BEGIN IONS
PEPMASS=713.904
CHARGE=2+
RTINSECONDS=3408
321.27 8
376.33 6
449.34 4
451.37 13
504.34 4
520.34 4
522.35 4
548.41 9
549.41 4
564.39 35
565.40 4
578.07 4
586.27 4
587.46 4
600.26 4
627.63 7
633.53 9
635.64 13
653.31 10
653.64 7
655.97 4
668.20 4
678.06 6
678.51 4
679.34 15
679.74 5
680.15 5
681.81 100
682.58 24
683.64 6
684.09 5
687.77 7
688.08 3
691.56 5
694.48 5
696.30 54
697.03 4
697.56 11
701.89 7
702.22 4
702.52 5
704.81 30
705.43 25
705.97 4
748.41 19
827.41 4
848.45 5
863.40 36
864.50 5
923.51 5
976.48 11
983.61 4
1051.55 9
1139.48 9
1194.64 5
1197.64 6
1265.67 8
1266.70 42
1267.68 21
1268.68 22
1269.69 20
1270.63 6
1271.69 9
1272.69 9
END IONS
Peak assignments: 376.33 = b1, 451.37 = y1, 504.34 = b2, 564.39 = y2, 565.40 = y2 isotope, 633.53 = b3, 679.34 = y3, 704.81 = p-H2O++, 748.41 = b4, 863.40 = b5, 864.50 = b5 isotope, 923.51 = y5, 976.48 = b6, 1051.55 = y6
Peptide call: (tmtpro)-AQEDDLK(tmtpro)
Estimated confidence: confident, 99%
Lower-ranked matches: none close
Molecular formula: C49[13C]14H105N11[15N]4O21
Calculated mass: 1425.7961 Da
Backbone bonds with an ion: 6 of 6
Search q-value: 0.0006
Organism: Homo sapiens
Measured neutral mass: 1425.793 Da

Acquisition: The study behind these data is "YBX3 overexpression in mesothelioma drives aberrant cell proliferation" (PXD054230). Taxonomy: Homo sapiens. OOPS (AGPC phase partition) interfaces and inputs solubilised in RapiGest, reduced, alkylated, trypsin digested, TMTpro labelled, high-pH reverse-phase fractionated; nano-LC C18 on Orbitrap Eclipse, DDA with TMT MS2/MS3. Cleavage enzyme: trypsin. Fragmentation | CID. Fragments were measured at unit resolution, so match them within 0.5 m/z.